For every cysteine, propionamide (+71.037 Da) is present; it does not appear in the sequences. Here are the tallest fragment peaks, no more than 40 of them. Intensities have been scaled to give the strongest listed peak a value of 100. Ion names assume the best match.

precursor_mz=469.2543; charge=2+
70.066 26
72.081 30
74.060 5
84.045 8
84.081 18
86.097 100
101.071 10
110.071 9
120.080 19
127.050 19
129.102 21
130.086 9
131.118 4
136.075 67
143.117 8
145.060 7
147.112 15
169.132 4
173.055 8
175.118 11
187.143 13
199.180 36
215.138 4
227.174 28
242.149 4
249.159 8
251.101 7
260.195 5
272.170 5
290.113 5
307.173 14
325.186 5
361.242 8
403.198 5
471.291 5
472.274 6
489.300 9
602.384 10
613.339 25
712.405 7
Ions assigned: immonium T at 74.06, immonium Q-NH3 at 84.05, immonium K-NH3 at 84.08, immonium L/I at 86.10, immonium Q at 101.07, y1-H2O at 129.10, y1-NH3 at 130.09, immonium Y at 136.08, a2 at 145.06, y1 at 147.11, b2 at 173.06, internal TL-CO at 187.14, internal TL at 215.14, internal LQ at 242.15, y2 at 260.20, y3 at 361.24, y4-H2O at 471.29, y4-NH3 at 472.27, y4 at 489.30, y5 at 602.38
Top hit: GDYLQTLK
Assignment confidence: 0.99
Runners-up: none
Theoretical neutral mass: 936.4916 Da
Protein: Protein tweety homolog 2 (TTYH2, Q9BSA4)
Position in protein: 165-172
Stretches of unproven order: G1-D2

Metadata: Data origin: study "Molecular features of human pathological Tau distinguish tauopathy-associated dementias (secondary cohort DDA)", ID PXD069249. Sample: Homo sapiens. Protein digestion was performed with trypsin. Acquisition: HCD on Q Exactive HF.